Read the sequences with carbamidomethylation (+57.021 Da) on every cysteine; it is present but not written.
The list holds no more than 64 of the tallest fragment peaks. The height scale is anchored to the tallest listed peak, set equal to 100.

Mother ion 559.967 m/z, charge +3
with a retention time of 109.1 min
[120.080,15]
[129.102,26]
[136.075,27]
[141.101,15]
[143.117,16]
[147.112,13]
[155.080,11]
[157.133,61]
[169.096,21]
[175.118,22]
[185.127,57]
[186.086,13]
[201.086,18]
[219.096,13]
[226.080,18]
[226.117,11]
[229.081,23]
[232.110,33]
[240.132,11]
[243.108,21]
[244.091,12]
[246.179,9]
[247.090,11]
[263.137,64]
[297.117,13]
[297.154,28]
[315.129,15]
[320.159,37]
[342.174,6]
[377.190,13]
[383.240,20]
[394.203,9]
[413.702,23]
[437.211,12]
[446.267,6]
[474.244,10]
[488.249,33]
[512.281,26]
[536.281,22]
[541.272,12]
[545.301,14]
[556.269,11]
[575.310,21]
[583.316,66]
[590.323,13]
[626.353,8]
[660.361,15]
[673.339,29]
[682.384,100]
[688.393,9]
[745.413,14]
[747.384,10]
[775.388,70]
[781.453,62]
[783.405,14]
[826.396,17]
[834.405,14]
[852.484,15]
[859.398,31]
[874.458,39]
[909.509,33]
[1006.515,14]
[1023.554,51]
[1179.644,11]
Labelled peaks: none
Best candidate: no confident match
Observed mass: 1676.879 Da

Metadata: Enzyme used for proteolysis: trypsin. Precursors were fragmented using HCD; instrument: Q Exactive.